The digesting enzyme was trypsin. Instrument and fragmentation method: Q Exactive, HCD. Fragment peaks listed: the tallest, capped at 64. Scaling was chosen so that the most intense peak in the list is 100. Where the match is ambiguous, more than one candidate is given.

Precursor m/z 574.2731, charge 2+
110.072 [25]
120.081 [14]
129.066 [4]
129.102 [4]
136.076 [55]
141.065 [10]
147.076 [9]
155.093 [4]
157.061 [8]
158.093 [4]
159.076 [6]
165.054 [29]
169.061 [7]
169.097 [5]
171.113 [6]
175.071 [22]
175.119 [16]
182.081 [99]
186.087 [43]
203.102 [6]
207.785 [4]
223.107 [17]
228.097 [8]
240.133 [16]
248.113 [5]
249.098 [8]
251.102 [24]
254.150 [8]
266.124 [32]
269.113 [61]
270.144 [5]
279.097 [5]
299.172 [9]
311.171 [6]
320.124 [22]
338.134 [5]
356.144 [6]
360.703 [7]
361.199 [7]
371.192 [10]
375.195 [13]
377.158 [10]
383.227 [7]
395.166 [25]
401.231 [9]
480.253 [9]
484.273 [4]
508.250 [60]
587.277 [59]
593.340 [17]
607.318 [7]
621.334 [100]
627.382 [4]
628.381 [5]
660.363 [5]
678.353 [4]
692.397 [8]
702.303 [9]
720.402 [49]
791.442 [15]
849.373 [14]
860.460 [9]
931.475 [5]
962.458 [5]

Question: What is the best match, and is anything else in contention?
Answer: ANLFDPDAER, probability 99%

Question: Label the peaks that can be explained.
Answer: 120.08 immonium F | 158.09 a(2) | 169.06 b(2)-NH3 | 175.12 y(1) | 186.09 b(2) | 299.17 b(3) | 375.20 y(3) | 587.28 y(5) | 702.30 y(6) | 849.37 y(7) | 962.46 y(8)